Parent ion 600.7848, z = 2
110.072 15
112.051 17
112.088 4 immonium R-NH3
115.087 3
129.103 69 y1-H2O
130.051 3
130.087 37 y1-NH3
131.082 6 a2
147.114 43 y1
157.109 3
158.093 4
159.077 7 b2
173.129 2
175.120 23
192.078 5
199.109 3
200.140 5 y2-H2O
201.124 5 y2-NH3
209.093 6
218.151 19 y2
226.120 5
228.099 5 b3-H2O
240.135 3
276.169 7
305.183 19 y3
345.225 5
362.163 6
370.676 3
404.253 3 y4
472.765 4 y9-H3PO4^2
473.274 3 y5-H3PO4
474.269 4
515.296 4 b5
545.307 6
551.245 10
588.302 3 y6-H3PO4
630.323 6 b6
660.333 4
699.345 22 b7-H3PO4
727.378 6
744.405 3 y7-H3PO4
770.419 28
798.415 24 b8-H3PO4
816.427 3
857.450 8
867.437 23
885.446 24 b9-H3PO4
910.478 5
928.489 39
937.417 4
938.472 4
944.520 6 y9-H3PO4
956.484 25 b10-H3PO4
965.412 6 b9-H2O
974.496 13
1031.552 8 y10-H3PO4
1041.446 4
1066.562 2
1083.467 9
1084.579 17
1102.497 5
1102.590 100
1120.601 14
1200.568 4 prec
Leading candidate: ASSLRDS(ph)VSAK
Estimated confidence: secure, 99%
Calculated mass: 1199.5547 Da | Precursor error: +0.3 ppm | Protein match: 40S ribosomal protein S6 (A0A913XHB6) | Position in protein: 235-245 | Taxon: Exaiptasia diaphana | Residues the ladder does not order: A1-S2, S3-R5

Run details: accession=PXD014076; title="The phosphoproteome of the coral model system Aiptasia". Taxon: Exaiptasia diaphana. Recorded for this sample: material: whole anemones; extract: TiO2 phosphopeptide enrichment after high pH fractionation. Proteins were digested with trypsin. Fragment peaks have been charge-reduced to 1+ wherever their charge could be determined.